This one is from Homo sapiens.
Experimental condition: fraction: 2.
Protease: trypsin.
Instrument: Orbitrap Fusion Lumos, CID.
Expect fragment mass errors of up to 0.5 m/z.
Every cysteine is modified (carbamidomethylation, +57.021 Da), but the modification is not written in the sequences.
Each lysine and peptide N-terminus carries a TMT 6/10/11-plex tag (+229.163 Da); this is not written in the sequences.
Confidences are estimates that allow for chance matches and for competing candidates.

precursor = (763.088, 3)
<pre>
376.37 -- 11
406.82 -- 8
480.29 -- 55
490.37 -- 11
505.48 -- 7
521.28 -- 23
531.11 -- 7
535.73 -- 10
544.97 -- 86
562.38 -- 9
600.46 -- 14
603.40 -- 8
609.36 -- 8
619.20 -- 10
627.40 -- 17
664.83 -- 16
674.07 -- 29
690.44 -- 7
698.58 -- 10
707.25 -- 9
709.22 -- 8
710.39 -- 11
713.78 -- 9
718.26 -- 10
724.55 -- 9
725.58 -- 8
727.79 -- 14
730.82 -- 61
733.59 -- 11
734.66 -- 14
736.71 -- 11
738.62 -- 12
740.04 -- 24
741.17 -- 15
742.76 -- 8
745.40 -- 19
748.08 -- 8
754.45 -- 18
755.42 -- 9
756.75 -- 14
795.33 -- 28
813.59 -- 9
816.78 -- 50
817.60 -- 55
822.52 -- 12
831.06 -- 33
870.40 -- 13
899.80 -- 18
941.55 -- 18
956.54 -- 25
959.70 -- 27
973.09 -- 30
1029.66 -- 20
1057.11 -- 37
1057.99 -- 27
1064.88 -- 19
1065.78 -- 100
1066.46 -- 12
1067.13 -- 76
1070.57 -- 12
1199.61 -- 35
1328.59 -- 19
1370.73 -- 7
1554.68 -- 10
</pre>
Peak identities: 376.37 y1; 480.29 y4++; 490.37 b2; 535.73 b7++; 544.97 y5++; 600.46 b8++ or y6-H2O++; 609.36 y6++ or b3-H2O; 627.40 b3; 674.07 y7++; 698.58 b4; 713.78 b10++; 733.59 y2; 738.62 y8++; 795.33 y9++ or b5-NH3; 831.06 y10++; 899.80 y11++; 941.55 b6; 956.54 b12++; 959.70 y4; 973.09 y12++; 1070.57 b7; 1199.61 b8; 1328.59 b9; 1554.68 b11
Candidate sequences:
#1 LFHANEEEEPEKK: 0.99
Molecular formula: C94[13C]12H166N21[15N]3O31
Monoisotopic mass: 2286.2464 Da
Protein: Neuron navigator 1 (NAV1, Q8NEY1)
Protein positions: 1293-1305
Taxon: Homo sapiens
Order taken from the database: none